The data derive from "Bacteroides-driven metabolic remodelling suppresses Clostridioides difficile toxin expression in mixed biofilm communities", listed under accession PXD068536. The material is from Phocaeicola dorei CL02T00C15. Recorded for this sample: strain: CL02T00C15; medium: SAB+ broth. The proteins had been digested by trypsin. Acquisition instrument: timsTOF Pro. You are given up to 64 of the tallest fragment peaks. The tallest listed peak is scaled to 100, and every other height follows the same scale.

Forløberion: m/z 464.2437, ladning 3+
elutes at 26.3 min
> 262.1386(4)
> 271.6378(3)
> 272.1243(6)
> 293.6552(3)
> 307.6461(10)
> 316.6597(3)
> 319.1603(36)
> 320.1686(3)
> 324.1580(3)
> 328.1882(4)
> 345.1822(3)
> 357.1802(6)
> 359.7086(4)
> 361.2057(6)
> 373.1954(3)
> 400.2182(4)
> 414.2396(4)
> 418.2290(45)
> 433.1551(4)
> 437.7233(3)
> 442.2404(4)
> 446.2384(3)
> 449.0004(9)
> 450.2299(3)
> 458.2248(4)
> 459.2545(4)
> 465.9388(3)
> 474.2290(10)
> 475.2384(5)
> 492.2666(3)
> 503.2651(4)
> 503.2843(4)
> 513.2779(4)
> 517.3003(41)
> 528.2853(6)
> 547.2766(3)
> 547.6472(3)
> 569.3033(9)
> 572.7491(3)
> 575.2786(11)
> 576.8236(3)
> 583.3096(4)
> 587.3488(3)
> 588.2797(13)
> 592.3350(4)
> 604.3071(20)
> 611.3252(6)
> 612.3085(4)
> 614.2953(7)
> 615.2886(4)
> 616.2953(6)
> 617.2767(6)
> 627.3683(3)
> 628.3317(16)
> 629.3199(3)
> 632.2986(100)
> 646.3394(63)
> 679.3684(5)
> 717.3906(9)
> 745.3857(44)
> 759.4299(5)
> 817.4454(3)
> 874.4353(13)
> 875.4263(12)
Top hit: SRTETGIEVVGDK
ID confidence: secure, 99%
Competing matches: none found
Theoretical neutral mass: 1389.7100 Da; Error: -0.5 ppm; Order taken from the database: S1-T3, D12-K13
Identified fragments: 262.1386 y2, 272.1243 internal-VGD, 307.6461 b6-H2O^2, 316.6597 b6^2, 319.1603 y3, 328.1882 internal-EVV, 345.1822 b3, 373.1954 b7^2, 400.2182 y4-H2O, 418.2290 y4, 437.7233 b8^2, 446.2384 a4, 459.2545 y9^2, 474.2290 b4, 517.3003 y5, 575.2786 b5, 604.3071 a6, 614.2953 b6-H2O, 628.3317 y6-H2O, 629.3199 y6-NH3, 632.2986 b6, 646.3394 y6, 717.3906 a7, 745.3857 b7, 759.4299 y7, 874.4353 b8